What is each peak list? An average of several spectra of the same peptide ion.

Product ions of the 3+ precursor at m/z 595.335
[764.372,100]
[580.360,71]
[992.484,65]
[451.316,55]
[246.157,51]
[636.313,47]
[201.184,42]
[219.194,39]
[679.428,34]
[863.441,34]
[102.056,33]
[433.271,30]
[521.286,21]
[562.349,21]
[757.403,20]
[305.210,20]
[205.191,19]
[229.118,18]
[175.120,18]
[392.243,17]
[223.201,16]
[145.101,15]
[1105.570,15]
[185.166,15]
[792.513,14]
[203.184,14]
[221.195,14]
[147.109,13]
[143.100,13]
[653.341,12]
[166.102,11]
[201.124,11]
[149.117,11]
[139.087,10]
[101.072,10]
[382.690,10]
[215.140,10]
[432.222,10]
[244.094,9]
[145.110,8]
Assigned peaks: 451.32 is y1 +K(itraq8), 580.36 is y2 +E, 679.43 is y3 +V, 792.51 is y4 +L, 392.24 is b1 +(itraq8)-S, 521.29 is b2 +E, 636.31 is b3 +D, 764.37 is b4 +Q, 863.44 is b5 +V, 992.48 is b6 +E, 1105.57 is b7 +L, 562.35 is y2-H2O, 201.12 is internal-VE-CO, 229.12 is internal-VE, 244.09 is internal-DQ, 101.07 is Q immonium, 102.06 is E immonium, 305.21 is tag ion
Peptide matches:
* (itraq8)-SEDQVELVEK(itraq8): very high
Formula: C63[13C]14H130N18[15N]2O27
Explained intensity: 60%
Order taken from the database: none

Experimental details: Material from Escherichia coli was analysed. The fragmentation method was HCD.